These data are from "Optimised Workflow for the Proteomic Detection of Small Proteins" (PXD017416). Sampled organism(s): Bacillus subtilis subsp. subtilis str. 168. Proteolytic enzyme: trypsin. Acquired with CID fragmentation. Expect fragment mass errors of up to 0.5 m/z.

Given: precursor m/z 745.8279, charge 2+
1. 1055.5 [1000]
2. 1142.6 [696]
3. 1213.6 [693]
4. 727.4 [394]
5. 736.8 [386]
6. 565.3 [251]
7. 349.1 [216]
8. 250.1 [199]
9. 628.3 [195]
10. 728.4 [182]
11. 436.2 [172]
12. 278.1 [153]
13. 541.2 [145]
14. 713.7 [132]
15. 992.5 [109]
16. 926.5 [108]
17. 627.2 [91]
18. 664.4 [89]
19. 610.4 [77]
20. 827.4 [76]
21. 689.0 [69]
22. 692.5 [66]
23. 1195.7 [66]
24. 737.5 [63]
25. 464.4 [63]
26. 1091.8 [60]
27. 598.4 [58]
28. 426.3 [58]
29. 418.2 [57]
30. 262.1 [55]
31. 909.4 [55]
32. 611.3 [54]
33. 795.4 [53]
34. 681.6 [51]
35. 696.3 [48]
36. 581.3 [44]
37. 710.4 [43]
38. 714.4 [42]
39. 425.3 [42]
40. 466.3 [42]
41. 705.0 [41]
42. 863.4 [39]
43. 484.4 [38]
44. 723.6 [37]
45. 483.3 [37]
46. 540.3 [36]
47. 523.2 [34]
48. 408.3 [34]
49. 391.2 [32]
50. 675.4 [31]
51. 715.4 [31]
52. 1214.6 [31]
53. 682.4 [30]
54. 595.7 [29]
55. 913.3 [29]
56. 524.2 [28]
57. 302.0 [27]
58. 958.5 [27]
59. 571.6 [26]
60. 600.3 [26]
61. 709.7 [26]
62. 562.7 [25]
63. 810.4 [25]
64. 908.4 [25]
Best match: (cam)-GYASPYMVTDSDK, 60%
Assignments: y2 at 262.1 | y4 at 464.4 | y5 at 565.3 | y6 at 664.4 | y7 at 795.4 | y8 at 958.5 | y9 at 1055.5 | y10 at 1142.6 | y11 at 1213.6 | y12 2+ at 689.0 | b2 at 278.1 | b4 at 436.2 | b6 at 696.3 | b7 at 827.4 | b8 at 926.5 | y11-H2O at 1195.7 | b4-H2O at 418.2 | b8-H2O at 908.4 | a2 at 250.1 | a4 at 408.3 | y3 or b3 at 349.1 | prec-H2O 2+ at 736.8 | y11 M+1 at 1214.6